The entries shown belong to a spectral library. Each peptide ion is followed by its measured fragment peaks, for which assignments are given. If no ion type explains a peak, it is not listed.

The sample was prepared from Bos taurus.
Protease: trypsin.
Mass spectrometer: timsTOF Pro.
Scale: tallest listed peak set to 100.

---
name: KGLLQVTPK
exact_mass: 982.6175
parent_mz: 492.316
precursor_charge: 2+
mz_values: [244.170, 299.211, 345.213, 370.737, 384.300, 412.293, 444.283, 454.305, 483.312, 483.801, 540.355, 554.333, 572.336, 622.401, 639.420, 685.420, 712.477, 722.458, 723.445, 740.466, 798.514, 837.515, 855.527]
intensity_values: [47, 7, 14, 11, 8, 16, 6, 5, 23, 82, 12, 5, 29, 5, 24, 18, 12, 11, 16, 65, 15, 6, 100]
annotation: ["y(2)", "b(3)", "y(3)", "b(7)++", "a(4)", "b(4)", "y(4)", "internal LLQV", "parent-H2O++", "parent-NH3++", "b(5)", "y(5)-H2O", "y(5)", "b(6)-NH3", "b(6)", "y(6)", "a(7)", "b(7)-H2O", "b(7)-NH3", "b(7)", "y(7)", "b(8)", "y(8)"]
ID confidence: almost certain, 99%

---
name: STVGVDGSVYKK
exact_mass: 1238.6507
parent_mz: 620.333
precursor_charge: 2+
mz_values: [270.145, 345.177, 444.247, 448.248, 476.761, 526.290, 541.256, 559.276, 567.817, 576.819, 611.326, 616.295, 663.369, 681.386, 778.412, 796.417, 895.494, 952.511, 1051.575]
intensity_values: [19, 16, 7, 15, 33, 80, 6, 7, 8, 16, 21, 5, 5, 24, 5, 100, 7, 86, 26]
annotation: ["b(3)-H2O", "b(4)", "b(5)", "y(8)++", "y(9)++", "y(10)++", "b(6)-H2O", "b(6)", "y(11)-H2O++", "y(11)++", "parent-H2O++", "b(7)", "y(6)-H2O", "y(6)", "y(7)-H2O", "y(7)", "y(8)", "y(9)", "y(10)"]
ID confidence: almost certain, 99%